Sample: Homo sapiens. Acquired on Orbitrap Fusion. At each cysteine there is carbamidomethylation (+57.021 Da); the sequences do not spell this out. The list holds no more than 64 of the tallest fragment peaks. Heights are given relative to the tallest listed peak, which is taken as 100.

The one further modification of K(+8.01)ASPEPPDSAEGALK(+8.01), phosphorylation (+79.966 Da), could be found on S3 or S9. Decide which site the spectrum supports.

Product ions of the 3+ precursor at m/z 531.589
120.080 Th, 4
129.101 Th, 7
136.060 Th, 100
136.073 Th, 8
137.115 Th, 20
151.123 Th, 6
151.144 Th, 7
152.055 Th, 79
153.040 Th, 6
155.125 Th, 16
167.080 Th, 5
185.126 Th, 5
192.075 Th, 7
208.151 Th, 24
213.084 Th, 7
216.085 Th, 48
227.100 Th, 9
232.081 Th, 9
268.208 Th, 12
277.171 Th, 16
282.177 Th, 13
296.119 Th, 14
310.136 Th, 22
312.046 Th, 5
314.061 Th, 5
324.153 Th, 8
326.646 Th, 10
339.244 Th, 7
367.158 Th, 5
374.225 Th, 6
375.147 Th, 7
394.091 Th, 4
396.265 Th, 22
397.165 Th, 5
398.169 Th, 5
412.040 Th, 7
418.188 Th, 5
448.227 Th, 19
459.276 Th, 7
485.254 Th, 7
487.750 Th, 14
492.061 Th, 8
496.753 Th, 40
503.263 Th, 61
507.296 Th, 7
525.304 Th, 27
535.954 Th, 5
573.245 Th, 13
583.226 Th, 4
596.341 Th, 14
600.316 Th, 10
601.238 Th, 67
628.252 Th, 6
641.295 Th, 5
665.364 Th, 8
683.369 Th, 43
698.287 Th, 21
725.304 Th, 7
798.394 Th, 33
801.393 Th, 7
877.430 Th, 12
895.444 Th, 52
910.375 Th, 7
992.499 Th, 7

Fits S3, not S9: b5 at 601.238, y7 at 683.369 and y9 at 895.444. K(+8.01)AS(+79.97)PEPPDSAEGALK(+8.01), modified at S3.

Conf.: 99%
Marked peaks:
| m/z | ion |
|---|---|
| 137.115 | y1-H2O |
| 155.125 | y1 |
| 185.126 | internal AL |
| 208.151 | b2 |
| 213.084 | internal PD |
| 227.100 | internal PE |
| 268.208 | y2 |
| 277.171 | b3-H3PO4 |
| 310.136 | internal PPD |
| 324.153 | internal PEP |
| 339.244 | y3 |
| 374.225 | b4-H3PO4 |
| 375.147 | b3 |
| 394.091 | internal S(+79.97)PE |
| 396.265 | y4 |
| 397.165 | internal PPDS |
| 398.169 | b7++ |
| 448.227 | y9++ |
| 487.750 | y10-H2O++ |
| 496.753 | y10++ |
| 503.263 | b5-H3PO4 |
| 507.296 | y5-H2O |
| 525.304 | y5 |
| 573.245 | a5 |
| 583.226 | b5-H2O |
| 596.341 | y6 |
| 600.316 | b6-H3PO4 |
| 601.238 | b5 |
| 665.364 | y7-H2O |
| 683.369 | y7 |
| 698.287 | b6 |
| 798.394 | y8 |
| 877.430 | y9-H2O |
| 895.444 | y9 |
| 910.375 | b8 |
| 992.499 | y10 |